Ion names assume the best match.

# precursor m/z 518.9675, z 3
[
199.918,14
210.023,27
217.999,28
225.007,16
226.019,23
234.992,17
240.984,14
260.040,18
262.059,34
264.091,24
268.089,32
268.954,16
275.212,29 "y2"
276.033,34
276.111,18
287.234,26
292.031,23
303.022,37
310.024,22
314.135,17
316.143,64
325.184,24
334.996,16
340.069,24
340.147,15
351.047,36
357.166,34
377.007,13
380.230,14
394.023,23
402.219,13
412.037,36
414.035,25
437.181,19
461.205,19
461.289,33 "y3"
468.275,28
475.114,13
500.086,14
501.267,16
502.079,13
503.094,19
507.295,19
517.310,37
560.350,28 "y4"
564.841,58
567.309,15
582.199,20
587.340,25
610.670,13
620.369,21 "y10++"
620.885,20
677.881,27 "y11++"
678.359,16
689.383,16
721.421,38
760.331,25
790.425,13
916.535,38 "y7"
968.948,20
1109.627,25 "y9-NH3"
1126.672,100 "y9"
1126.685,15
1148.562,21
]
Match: LSDLPLNLEVWKK (very strong)
Modifications: none
Theoretical neutral mass: 1553.8817 Da
Mass error: -0.7 ppm
Intensity explained: 19%
Organism: Saccharomyces cerevisiae
Order not fixed by the main ion series: L1-S2, P5-L6, N7-E9

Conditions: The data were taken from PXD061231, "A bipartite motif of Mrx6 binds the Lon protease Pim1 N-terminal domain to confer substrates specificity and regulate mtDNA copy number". The biological source of the sample is Saccharomyces cerevisiae. Sample details: material: mitochondria. The digest was prepared with trypsin. Instrument of acquisition: impact II. Multiply charged fragments may be listed at their singly charged m/z, since the data were charge-deconvoluted.